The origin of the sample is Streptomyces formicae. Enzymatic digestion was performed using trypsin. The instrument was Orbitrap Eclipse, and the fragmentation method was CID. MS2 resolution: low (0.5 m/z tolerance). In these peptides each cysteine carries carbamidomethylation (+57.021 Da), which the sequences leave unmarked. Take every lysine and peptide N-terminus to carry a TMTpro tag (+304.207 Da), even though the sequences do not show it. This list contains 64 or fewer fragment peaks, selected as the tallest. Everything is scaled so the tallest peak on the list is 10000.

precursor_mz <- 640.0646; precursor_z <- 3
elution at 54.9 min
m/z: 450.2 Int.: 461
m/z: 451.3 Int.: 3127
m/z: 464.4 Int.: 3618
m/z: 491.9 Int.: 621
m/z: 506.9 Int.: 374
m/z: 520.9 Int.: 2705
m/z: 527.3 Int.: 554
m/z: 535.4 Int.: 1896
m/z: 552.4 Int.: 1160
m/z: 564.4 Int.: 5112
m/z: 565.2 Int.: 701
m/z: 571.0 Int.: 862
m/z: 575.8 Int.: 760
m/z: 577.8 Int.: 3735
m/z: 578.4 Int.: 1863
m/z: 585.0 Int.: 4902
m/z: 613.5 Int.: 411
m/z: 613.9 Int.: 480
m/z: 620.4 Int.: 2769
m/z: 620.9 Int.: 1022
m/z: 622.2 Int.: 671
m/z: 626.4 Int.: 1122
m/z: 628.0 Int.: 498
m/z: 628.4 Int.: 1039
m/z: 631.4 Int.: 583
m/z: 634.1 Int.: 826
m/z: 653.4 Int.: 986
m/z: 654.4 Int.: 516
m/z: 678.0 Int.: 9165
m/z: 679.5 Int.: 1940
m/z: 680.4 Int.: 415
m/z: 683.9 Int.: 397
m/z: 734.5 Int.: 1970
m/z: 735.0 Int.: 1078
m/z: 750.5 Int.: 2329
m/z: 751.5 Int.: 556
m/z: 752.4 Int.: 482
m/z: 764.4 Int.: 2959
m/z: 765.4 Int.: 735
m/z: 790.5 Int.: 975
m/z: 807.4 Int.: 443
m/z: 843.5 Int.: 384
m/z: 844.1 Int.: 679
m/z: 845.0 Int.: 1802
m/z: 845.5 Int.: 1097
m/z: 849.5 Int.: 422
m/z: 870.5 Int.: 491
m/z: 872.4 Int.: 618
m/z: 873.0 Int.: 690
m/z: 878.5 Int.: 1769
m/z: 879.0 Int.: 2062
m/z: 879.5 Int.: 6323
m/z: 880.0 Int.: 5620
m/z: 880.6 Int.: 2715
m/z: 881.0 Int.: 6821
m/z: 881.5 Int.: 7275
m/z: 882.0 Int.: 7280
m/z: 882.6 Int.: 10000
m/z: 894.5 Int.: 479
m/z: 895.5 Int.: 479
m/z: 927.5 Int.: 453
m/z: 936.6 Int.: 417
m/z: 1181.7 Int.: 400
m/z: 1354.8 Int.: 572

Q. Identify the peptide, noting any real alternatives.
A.
* KTGSSVADIK	99%

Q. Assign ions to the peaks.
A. 451.3 (y1 +K); 564.4 (y2 +I); 679.5 (y3 +D); 750.5 (y4 +A); 849.5 (y5 +V); 936.6 (y6 +S); 1181.7 (y9 +TGS); 491.9 (b4(2+)); 535.4 (b5(2+) +S); 585.0 (b6(2+) +V); 620.4 (b7(2+) +A); 1354.8 (b8 +D); 678.0 (b8(2+)); 734.5 (b9(2+) +I); 878.5 (b3-17); 634.1 (parent-18(3+)); 565.2 (y2 iso1); 680.4 (y3 iso1); 751.5 (y4 iso1)

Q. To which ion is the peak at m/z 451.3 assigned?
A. The m/z 451.3 peak is y1, meaning the last residue (K), charge 1+.

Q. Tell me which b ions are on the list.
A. b4, b5, b6, b7, b8 and b9.